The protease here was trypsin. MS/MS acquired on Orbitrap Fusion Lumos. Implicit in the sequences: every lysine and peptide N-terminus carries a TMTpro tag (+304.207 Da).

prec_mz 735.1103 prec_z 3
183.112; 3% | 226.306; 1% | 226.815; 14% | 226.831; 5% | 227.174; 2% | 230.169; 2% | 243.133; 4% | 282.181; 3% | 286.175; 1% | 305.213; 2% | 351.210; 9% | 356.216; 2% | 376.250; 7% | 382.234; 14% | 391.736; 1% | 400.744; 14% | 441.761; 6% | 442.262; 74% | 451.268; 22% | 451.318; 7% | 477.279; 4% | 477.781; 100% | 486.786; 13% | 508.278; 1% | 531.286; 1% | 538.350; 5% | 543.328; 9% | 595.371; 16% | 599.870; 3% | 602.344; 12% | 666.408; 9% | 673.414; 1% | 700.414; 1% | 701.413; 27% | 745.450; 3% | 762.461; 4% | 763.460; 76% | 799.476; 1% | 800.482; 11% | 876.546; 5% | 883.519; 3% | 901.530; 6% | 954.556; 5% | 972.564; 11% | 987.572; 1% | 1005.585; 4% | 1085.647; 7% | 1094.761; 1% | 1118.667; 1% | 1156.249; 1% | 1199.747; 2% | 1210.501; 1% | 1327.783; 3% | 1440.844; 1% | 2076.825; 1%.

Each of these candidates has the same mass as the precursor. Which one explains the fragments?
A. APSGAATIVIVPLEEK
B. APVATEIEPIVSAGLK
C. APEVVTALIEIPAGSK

C, i.e. APEVVTALIEIPAGSK.

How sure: near certain
Labelled peaks:
451.318	y1
538.350	y2
595.371	y3
666.408	y4
763.460	y5
382.234	y5²⁺
876.546	y6
1005.585	y7
1118.667	y8
376.250	b1
602.344	b3
701.413	b4
800.482	b5
901.530	b6
972.564	b7
1085.647	b8
1327.783	b10
1440.844	b11
745.450	y5-H2O
987.572	y7-H2O
883.519	b6-H2O
954.556	b7-H2O
673.414	a4
227.174	LI internal
243.133	IE internal
282.181	IPA internal
286.175	TAL internal
356.216	LIE internal
305.213	whole tag